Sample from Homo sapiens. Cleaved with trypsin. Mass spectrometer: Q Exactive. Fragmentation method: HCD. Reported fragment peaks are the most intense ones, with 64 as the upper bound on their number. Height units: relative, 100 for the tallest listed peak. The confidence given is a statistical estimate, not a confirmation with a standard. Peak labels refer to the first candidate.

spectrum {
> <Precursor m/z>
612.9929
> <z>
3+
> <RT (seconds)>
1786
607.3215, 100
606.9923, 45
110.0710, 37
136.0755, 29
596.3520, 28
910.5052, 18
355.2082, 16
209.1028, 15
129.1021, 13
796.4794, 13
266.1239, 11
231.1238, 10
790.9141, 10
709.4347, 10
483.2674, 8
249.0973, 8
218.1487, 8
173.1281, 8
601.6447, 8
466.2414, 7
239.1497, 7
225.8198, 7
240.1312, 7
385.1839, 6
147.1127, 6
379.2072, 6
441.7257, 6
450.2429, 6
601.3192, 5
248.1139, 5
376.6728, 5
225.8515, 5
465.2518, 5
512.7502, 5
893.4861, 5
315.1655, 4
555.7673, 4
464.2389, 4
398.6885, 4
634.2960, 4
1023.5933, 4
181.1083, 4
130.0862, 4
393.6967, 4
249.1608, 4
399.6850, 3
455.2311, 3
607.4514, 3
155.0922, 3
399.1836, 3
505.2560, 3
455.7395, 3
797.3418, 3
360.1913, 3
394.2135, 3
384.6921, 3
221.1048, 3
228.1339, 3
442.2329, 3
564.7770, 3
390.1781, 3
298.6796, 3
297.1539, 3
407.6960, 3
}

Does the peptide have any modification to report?
No.

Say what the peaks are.
147.1127 y1; 218.1487 y2; 355.2082 y3; 483.2674 y4; 596.3520 y5; 298.6796 y5^2+; 709.4347 y6; 910.5052 y8; 1023.5933 y9; 790.9141 y13^2+; 407.6960 b6^2+; 464.2389 b7^2+; 564.7770 b9^2+; 129.1021 y1-H2O; 130.0862 y1-NH3; 466.2414 y4-NH3; 893.4861 y8-NH3; 239.1497 b2-H2O; 240.1312 b2-NH3; 505.2560 b4-NH3; 634.2960 b5-NH3; 398.6885 b6-H2O^2+; 399.1836 b6-NH3^2+; 455.2311 b7-H2O^2+; 512.7502 b8-NH3^2+; 555.7673 b9-H2O^2+; 606.9923 p-H2O^3+; 607.3215 p-NH3^3+; 181.1083 int. HA-CO; 209.1028 int. HA; 228.1339 int. LN; 266.1239 int. HQ; 297.1539 int. LNS-H2O; 315.1655 int. LNS; 379.2072 int. LQH; 450.2429 int. LQHA; 110.0710 H immonium; 136.0755 Y immonium

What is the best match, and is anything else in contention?
QKHQEYLNSILQHAK (0.99)

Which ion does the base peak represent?
The peak at m/z 607.3215 is p-NH3^3+: the whole peptide after loss of ammonia.

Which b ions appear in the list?
b6, b7 and b9.

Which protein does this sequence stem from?
SWI/SNF-related matrix-associated actin-dependent regulator of chromatin subfamily A member 2 (SMARCA2, P51531), residues 446 to 460 (shared; other genes: 1).

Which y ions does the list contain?
y1, y2, y3, y4, y5, y6, y8, y9 and y13.